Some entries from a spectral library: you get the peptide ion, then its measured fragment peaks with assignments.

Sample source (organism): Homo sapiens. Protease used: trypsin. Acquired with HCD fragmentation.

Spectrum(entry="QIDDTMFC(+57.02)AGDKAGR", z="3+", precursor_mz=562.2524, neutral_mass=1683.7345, msms={120.0804: (669, "immonium F"), 129.0650: (294, "int. AG"), 129.1011: 124, 133.0422: (222, "immonium C(cam)"), 133.0854: 228, 160.0416: 128, 165.1006: 111, 169.1330: 65, 173.1273: 56, 175.1182: (43, "y1"), 176.0185: 102, 177.1111: 124, 178.0524: 135, 185.0549: 50, 196.1429: 276, 197.1274: 999, 201.1214: (49, "int. ID-CO"), 204.0783: 40, 205.0998: (122, "int. TM-CO"), 214.1537: (477, "a2"), 224.1380: (55, "b2-H2O"), 225.1222: (239, "b2-NH3"), 229.1174: (45, "int. ID"), 231.0595: (139, "int. DD"), 232.1396: (135, "y2"), 233.0938: (65, "int. TM"), 235.1169: 42, 251.1190: 49, 260.0390: 217, 302.1617: (186, "y6++"), 303.1761: (205, "y3"), 308.1045: (49, "int. FC(+57.02)"), 314.0960: (154, "int. DDT-H2O"), 316.1474: 59, 332.1071: (351, "int. DDT"), 337.6808: (152, "y7++"), 339.1651: (40, "b3-H2O"), 351.0479: 159, 417.6957: (396, "y8++"), 431.2699: (360, "y4"), 445.1357: 55, 454.1903: (138, "b4-H2O"), 476.2002: 49, 491.2296: (659, "y9++"), 537.2280: 54, 538.2159: 50, 545.3051: 129, 546.2986: (101, "y5"), 555.2365: (125, "b5-H2O"), 556.2458: (460, "parent-H2O+++"), 603.3182: (466, "y6"), 607.2759: (258, "y11++"), 655.7847: (40, "y12-H2O++"), 664.7827: (146, "y12++"), 668.2587: 48, 674.3535: (584, "y7"), 686.2781: (247, "b6-H2O"), 713.2969: (101, "y13-H2O++"), 713.7896: (114, "y13-NH3++"), 722.2998: (242, "y13++"), 817.3485: 65, 833.3477: (129, "b7-H2O"), 834.3832: (546, "y8"), 981.4488: (478, "y9")})
Conf.: secure

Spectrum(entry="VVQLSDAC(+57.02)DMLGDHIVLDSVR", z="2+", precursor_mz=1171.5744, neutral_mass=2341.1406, msms={101.0709: (278, "immonium Q"), 110.0716: (63, "immonium H"), 133.0429: (108, "immonium C(cam)"), 136.0756: 184, 171.1484: (195, "a2"), 175.1181: (313, "y1"), 199.1432: (194, "b2"), 228.1342: (67, "int. VQ"), 242.1493: (63, "int. QL"), 327.2009: (999, "b3"), 361.2185: (690, "y3"), 440.2871: (158, "b4"), 476.2452: (333, "y4"), 589.3302: (523, "y5"), 642.3447: (111, "b6"), 688.3979: (584, "y6"), 713.3827: (159, "b7"), 729.3575: 123, 801.4847: (130, "y7"), 850.9076: (186, "y15++"), 938.5534: (566, "y8"), 951.9355: (217, "y17++"), 988.4382: (110, "b9"), 1008.4777: (212, "y18++"), 1053.5737: (176, "y9"), 1063.9976: (304, "y19-NH3++"), 1072.4915: (206, "y19++"), 1092.5391: 130, 1110.5863: (734, "y10"), 1119.4967: 154, 1142.5829: 105, 1162.5575: (212, "parent-H2O++"), 1163.0601: (373, "parent-NH3++"), 1205.6041: 158, 1223.6775: (297, "y11"), 1226.5940: 75, 1227.0734: 116, 1262.7245: 157, 1348.1818: 116, 1354.7145: (249, "y12"), 1355.7112: (272, "y12 M+1"), 1356.6619: 121, 1357.1316: 132, 1359.1133: 122, 1359.6406: 132, 1412.6757: 132, 1413.6627: 161, 1469.7384: (218, "y13"), 1541.6577: (130, "b14"), 1542.6550: (168, "b14 M+1"), 1629.7712: (360, "y14"), 1654.7512: (154, "b15"), 1655.7506: (175, "b15 M+1"), 1700.8102: (212, "y15"), 1753.8090: (155, "b16"), 1815.8499: (232, "y16"), 1816.8185: 202, 1866.8867: (63, "b17"), 1902.8645: (262, "y17"), 1903.8682: (351, "y17 M+1"), 1904.8339: 166, 1981.9122: (135, "b18"), 2015.9310: (100, "y18"), 2016.9164: 145})
Conf.: secure